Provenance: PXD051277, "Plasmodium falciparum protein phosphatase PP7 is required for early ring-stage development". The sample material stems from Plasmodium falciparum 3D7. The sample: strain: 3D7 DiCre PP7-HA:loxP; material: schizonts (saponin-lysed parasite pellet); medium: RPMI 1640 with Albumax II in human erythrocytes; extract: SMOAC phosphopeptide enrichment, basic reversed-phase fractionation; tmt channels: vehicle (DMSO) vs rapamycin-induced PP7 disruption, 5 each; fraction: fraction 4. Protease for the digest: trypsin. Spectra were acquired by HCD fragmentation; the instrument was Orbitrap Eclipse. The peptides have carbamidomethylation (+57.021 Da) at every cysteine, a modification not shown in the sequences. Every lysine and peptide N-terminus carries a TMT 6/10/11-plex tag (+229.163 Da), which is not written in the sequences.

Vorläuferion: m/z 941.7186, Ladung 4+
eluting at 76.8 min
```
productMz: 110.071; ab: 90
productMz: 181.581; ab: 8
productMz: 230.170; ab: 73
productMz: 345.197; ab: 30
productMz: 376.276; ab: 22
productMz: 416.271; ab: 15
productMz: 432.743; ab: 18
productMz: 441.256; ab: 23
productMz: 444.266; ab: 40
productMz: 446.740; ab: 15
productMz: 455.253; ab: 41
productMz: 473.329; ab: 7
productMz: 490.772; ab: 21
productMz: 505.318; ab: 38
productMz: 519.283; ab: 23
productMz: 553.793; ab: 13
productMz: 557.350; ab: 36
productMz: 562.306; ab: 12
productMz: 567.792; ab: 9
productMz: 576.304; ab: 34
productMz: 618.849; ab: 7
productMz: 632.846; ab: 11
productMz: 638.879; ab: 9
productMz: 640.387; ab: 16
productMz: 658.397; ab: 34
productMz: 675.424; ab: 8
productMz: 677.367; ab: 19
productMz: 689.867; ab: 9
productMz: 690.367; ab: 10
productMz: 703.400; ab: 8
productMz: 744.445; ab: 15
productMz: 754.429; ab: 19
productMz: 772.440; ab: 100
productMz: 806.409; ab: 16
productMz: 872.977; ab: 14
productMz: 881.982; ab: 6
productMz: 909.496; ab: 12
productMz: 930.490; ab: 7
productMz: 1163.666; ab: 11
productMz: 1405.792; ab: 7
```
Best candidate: DVITNHAGNINVNSENGS[Phospho]NVEIKEGDEK - possible / DVITNHAGNINVNS[Phospho]ENGSNVEIKEGDEK - possible
Protein: RNA-binding protein, putative (PF3D7_1110400, Q8IIQ7)
Observed mass: 3762.845 Da
Assignments (top candidate):
```
productMz: 110.071; ab: 90; assignment: immonium H
productMz: 181.581; ab: 8; assignment: ?
productMz: 230.170; ab: 73; assignment: tag ion
productMz: 345.197; ab: 30; assignment: b1
productMz: 376.276; ab: 22; assignment: y1
productMz: 416.271; ab: 15; assignment: a2
productMz: 432.743; ab: 18; assignment: ?
productMz: 441.256; ab: 23; assignment: ?
productMz: 444.266; ab: 40; assignment: b2
productMz: 446.740; ab: 15; assignment: b6-NH3++
productMz: 455.253; ab: 41; assignment: b6++
productMz: 473.329; ab: 7; assignment: ?
productMz: 490.772; ab: 21; assignment: b7++
productMz: 505.318; ab: 38; assignment: y2
productMz: 519.283; ab: 23; assignment: b8++
productMz: 553.793; ab: 13; assignment: ?
productMz: 557.350; ab: 36; assignment: b3
productMz: 562.306; ab: 12; assignment: ?
productMz: 567.792; ab: 9; assignment: b9-NH3++
productMz: 576.304; ab: 34; assignment: b9++
productMz: 618.849; ab: 7; assignment: ?
productMz: 632.846; ab: 11; assignment: b10++
productMz: 638.879; ab: 9; assignment: y7++
productMz: 640.387; ab: 16; assignment: b4-H2O
productMz: 658.397; ab: 34; assignment: b4
productMz: 675.424; ab: 8; assignment: ?
productMz: 677.367; ab: 19; assignment: y4
productMz: 689.867; ab: 9; assignment: b11++
productMz: 690.367; ab: 10; assignment: b11++ iso1
productMz: 703.400; ab: 8; assignment: y8++
productMz: 744.445; ab: 15; assignment: a5
productMz: 754.429; ab: 19; assignment: b5-H2O
productMz: 772.440; ab: 100; assignment: b5
productMz: 806.409; ab: 16; assignment: y5
productMz: 872.977; ab: 14; assignment: y12-H3PO4++
productMz: 881.982; ab: 6; assignment: ?
productMz: 909.496; ab: 12; assignment: b6
productMz: 930.490; ab: 7; assignment: ?
productMz: 1163.666; ab: 11; assignment: y6
productMz: 1405.792; ab: 7; assignment: y8
```